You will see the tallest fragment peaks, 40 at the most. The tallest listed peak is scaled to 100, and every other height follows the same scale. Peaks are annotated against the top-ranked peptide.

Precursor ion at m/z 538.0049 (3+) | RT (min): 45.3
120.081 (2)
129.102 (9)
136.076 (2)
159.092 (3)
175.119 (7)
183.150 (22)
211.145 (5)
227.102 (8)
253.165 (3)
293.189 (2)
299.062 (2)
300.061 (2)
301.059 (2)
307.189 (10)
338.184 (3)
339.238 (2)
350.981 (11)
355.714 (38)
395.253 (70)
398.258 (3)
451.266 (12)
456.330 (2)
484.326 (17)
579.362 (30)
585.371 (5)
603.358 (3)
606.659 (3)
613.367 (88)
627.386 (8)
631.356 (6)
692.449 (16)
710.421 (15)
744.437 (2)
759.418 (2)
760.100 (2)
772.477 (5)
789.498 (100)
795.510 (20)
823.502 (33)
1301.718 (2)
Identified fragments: 175.12 -> y1 +R, 338.18 -> y2 +Y, 451.27 -> y3 +L, 579.36 -> y4 +K, 692.45 -> y5 +L, 789.50 -> y6 +P, 395.25 -> y6²⁺, 484.33 -> b4, 613.37 -> b5 +E, 307.19 -> b5²⁺, 710.42 -> b6 +P, 355.71 -> b6²⁺, 823.50 -> b7 +I, 772.48 -> y6-NH3, 253.17 -> b2-NH3, 456.33 -> a4, 585.37 -> a5, 795.51 -> a7, 183.15 -> internal PI-CO, 211.15 -> internal PI, 227.10 -> internal EP, 339.24 -> internal PLK, 136.08 -> Y immonium
Candidate sequences:
1. LRTLEPIPLKLYR, 99%
PTMs: none | Mass error: +3.5 ppm | Intensity explained: 89% | Cleavages seen: 9 of 12 | Observed mass: 1610.993 Da

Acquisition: Sample species: Homo sapiens. The protease used was trypsin. Method used for fragmentation: HCD.